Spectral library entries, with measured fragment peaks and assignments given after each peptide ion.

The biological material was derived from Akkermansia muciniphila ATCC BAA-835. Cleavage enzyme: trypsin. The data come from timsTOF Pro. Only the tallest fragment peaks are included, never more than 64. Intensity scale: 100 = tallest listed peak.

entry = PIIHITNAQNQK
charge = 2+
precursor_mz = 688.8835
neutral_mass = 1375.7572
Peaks
324.226	2 <b3>
433.284	1
461.285	3 <b4>
574.369	6 <b5>
583.815	4 <y10^2>
685.325	1 <y6-NH3>
702.354	2 <y6>
803.395	6 <y7>
860.499	1 <b8>
916.480	4 <y8>
988.553	1 <b9>
1053.541	6 <y9>
1053.550	1
1279.710	2 <y11>
1359.738	4
1376.761	100 <precursor>
1377.662	3
Confidence in the match: high

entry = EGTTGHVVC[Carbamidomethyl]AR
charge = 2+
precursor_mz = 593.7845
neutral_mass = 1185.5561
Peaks
237.134	1
270.110	1 <b3-H2O>
288.117	2 <b3>
353.144	1
406.187	6 <y3>
428.174	1 <b5-H2O>
500.750	4 <y9^2>
505.254	10 <y4>
507.245	2
537.235	2
554.249	3
562.762	2
565.234	3 <b6-H2O>
583.246	4 <b6>
604.320	14 <y5>
654.316	2 <a7>
664.302	1 <b7-H2O>
682.309	3 <b7>
741.380	13 <y6>
781.380	2 <b8>
798.399	13 <y7>
899.448	11 <y8>
964.455	1
982.490	2 <y9-H2O>
1000.496	8 <y9>
1021.496	1
1057.521	6 <y10>
1150.540	8
1168.550	45
1186.558	100 <precursor>
Confidence in the match: high

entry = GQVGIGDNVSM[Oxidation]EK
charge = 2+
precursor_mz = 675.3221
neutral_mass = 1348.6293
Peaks
280.129	3
285.144	7
285.156	14 <b3>
297.158	10
316.170	3
325.150	7 <b4-NH3>
327.203	3 <int. VGIG>
342.175	23 <b4>
344.228	6
353.220	15
410.241	10
423.187	10 <y3>
427.266	29 <a5>
437.244	3 <b5-H2O>
438.233	13 <b5-NH3>
442.225	5
446.224	9 <y4-CH4SO>
455.258	31 <b5>
467.261	4
484.284	4 <a6>
499.248	5
504.736	4 <y9^2>
510.220	39 <y4>
512.283	4 <b6>
524.247	3 <y10-H2O^2>
533.243	8 <y10^2>
533.751	6
541.778	4
551.282	3
556.269	3
565.269	5
573.773	3 <y11-H2O^2>
609.293	14 <y5>
610.279	3 <b7-NH3>
612.828	4
637.806	4 <y12-H2O^2>
657.805	15
666.309	10 <precursor-H2O^2>
666.816	46 <precursor-NH3^2>
667.333	4
723.331	20 <y6>
723.369	4
775.364	9
822.397	5 <b9-H2O>
831.381	32 <y8-CH4SO>
838.356	21 <y7>
841.423	3
870.444	6
877.368	5 <y8-H2O>
895.378	100 <y8>
944.463	4 <y9-CH4SO>
1002.491	5
1008.463	23 <y9>
1065.486	62 <y10>
1069.505	3
1164.552	91 <y11>
1221.563	4
1266.646	3
1267.620	7
1292.611	7 <y12>
1333.601	18
1348.722	6
1349.563	15
1349.638	70 <precursor>
Confidence in the match: high

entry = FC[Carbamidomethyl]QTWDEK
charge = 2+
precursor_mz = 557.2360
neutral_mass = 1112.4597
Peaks
240.122	12
258.146	12 <y2-H2O>
276.154	8 <y2>
280.112	9 <a2>
300.158	9
305.153	9
308.107	26 <b2>
329.179	10
339.167	21
345.152	8
353.221	13
373.167	8 <y3-H2O>
391.182	30 <y3>
394.684	9 <y6-H2O^2>
408.167	10 <a3>
410.205	20
436.164	16 <b3>
457.220	11
474.267	8
502.280	9
514.190	11
515.611	10
532.203	8 <int. TWDE>
537.213	11 <b4>
575.309	54
577.261	44 <y4>
594.810	14
605.336	9
623.330	12
639.330	25
652.325	27
659.288	16
678.307	58 <y5>
681.307	8
688.396	38
691.244	10
708.871	29
718.331	10
740.378	17
759.437	21
788.338	48
806.361	100 <y6>
820.283	10
827.407	23
831.443	11
873.477	24
874.477	42
885.449	8
899.495	14
912.459	8
917.467	23
948.373	32
949.373	33 <y7-NH3>
966.400	48 <y7>
997.518	13
1076.509	15
1079.570	25
1095.491	14
1096.443	34
1096.603	81
1113.465	70 <precursor>
1113.553	80
1113.615	45
1116.599	26
Confidence in the match: high